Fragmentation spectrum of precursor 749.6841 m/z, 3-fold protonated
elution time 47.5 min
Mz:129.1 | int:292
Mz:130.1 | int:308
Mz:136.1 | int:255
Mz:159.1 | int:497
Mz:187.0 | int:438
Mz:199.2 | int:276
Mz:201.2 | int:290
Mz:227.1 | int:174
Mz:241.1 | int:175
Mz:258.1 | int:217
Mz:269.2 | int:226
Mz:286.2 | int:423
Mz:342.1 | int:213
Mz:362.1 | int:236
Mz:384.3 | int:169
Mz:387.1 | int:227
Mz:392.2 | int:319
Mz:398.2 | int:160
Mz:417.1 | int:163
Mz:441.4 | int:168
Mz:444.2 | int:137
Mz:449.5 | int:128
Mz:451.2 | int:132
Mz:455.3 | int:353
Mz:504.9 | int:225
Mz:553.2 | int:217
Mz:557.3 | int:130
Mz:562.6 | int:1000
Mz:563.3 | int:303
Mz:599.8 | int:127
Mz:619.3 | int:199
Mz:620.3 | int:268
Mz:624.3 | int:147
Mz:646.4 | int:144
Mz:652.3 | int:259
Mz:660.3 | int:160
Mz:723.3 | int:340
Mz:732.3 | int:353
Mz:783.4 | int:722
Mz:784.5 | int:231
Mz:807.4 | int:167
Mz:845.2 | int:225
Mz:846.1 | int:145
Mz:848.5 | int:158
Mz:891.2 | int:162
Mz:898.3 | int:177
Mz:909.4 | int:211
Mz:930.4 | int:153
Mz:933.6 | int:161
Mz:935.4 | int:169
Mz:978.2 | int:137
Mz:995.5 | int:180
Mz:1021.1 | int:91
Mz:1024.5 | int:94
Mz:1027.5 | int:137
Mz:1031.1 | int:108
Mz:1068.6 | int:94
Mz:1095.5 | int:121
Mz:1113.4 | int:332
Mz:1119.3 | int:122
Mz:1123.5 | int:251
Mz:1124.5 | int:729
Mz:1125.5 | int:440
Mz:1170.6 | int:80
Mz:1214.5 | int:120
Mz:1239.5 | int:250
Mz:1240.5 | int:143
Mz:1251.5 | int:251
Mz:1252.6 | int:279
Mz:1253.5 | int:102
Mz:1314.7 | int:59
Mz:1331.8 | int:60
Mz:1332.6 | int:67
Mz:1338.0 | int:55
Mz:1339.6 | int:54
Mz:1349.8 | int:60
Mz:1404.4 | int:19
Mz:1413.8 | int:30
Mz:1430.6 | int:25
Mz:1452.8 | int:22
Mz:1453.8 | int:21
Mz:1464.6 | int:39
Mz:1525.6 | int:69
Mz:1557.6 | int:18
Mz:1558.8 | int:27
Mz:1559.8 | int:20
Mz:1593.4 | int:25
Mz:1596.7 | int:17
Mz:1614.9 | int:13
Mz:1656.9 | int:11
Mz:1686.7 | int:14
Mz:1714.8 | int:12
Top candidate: HMFHVAWVDPEDPYK(fo)GYK
Confidence in the match: likely
Observed mass: 2246.030 Da
Peak annotations:
- 783.4: y6
- 392.2: y6²⁺
- 898.3: y7
- 1027.5: y8
- 1124.5: y9
- 1239.5: y10
- 620.3: y10²⁺
- 660.3: y16³⁺
- 269.2: b2
- 553.2: b4
- 652.3: b5
- 723.3: b6
- 362.1: b6²⁺
- 909.4: b7
- 455.3: b7²⁺
- 504.9: b8²⁺
- 1123.5: b9
- 1464.6: b12
- 129.1: y1-H2O
- 130.1: y1-NH3
- 398.2: b3-H2O
- 241.1: a2
- 624.3: a5
- 562.6: b9²⁺ or y9²⁺
- 136.1: imm. Y
- 159.1: imm. W
- 784.5: y6 iso1
- 1125.5: y9 iso1
- 1240.5: y10 iso1

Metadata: Cleavage enzyme: trypsin. Fragmentation by HCD; spectra measured on Orbitrap Fusion. Fragment tolerance: 0.5 m/z.